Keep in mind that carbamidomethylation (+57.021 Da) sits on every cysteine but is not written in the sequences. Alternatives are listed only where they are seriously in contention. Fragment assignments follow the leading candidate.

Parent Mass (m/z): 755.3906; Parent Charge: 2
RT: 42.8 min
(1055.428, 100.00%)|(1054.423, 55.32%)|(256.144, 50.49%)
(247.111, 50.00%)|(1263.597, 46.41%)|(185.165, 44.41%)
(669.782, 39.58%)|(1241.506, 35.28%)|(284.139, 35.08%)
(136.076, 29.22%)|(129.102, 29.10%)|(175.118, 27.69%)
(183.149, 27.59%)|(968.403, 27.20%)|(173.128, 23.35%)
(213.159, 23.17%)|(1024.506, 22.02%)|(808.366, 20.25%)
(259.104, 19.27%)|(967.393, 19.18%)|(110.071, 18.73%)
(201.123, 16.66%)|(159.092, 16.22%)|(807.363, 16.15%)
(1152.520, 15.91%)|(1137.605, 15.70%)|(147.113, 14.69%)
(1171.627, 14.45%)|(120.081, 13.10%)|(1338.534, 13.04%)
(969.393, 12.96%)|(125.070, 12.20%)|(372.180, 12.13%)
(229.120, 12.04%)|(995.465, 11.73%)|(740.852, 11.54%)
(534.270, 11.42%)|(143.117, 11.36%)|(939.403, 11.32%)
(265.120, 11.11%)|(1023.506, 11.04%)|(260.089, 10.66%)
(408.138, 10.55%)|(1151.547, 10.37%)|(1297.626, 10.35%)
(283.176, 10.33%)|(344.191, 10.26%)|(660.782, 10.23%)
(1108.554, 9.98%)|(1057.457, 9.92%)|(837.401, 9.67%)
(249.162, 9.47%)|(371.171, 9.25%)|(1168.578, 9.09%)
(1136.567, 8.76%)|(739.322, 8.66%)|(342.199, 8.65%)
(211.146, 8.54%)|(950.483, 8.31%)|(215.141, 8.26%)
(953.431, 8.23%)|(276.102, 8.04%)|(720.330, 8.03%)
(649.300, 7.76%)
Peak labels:
- 1168.58: y10
- 1297.63: y11
- 213.16: b2
- 342.20: b3
- 1023.51: b9
- 1151.55: b10
- 229.12: y2-17
- 185.17: a2
- 110.07: imm(H)
Proposed sequence: LVEALCAEHQINL
Confidence in the match: 0.35
Other candidates: none close
Precursor neutral mass: 1508.767 Da

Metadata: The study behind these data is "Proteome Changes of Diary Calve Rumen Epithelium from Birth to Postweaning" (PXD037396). Taxon: Bos taurus. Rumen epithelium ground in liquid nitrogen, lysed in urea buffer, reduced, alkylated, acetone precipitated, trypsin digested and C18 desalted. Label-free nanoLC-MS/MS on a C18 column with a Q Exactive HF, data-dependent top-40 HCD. Conditions of this sample: strain: Holstein; material: rumen epithelium. Digestion protease: trypsin. Instrument used: Q Exactive HF. Fragmentation used: HCD.